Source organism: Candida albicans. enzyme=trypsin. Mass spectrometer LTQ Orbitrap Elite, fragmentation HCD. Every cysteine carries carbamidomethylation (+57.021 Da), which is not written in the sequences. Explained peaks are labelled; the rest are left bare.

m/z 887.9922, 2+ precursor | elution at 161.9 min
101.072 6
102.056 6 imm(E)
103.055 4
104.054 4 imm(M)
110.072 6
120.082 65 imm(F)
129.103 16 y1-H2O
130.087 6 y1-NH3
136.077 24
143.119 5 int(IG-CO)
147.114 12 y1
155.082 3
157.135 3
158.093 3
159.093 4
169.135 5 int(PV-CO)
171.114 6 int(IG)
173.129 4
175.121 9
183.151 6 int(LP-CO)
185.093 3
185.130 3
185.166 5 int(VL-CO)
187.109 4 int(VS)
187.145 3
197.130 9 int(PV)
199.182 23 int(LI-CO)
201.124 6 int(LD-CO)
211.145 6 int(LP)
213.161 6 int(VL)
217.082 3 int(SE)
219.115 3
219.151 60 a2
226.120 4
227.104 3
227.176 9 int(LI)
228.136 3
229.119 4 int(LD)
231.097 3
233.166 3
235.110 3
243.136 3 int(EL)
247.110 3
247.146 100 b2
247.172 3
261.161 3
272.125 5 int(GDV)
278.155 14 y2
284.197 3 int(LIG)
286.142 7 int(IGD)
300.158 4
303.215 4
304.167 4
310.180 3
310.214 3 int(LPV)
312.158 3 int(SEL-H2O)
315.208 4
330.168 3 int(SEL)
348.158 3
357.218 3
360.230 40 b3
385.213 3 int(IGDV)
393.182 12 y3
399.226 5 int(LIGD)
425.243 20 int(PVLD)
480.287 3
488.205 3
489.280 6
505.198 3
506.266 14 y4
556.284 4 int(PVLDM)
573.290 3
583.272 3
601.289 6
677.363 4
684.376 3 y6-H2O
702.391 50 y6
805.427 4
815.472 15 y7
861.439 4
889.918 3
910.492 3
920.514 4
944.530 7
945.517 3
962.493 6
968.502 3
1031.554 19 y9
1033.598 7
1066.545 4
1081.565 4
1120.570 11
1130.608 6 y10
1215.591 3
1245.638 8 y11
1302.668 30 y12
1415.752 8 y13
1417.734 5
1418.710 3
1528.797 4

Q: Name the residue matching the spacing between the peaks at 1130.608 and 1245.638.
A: Taking the difference yields 115.030, in agreement with aspartate (D), residue mass 115.027.

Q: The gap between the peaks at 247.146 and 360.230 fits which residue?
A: That is a gap of 113.084, so it matches leucine or isoleucine (L/I) (residue mass 113.084).

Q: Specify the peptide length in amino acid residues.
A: The peptide has 16 residues.

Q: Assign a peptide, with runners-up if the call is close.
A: FVLIGDVSELPVLDMK
Estimated probability: 99%

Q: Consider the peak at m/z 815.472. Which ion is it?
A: m/z 815.472, ion y7, the last 7 residues (LPVLDMK), charge 1+.

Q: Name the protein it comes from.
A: Vacuolar protein sorting-associated protein (VPS13, A0A1D8PMH5), residues 1706 to 1721.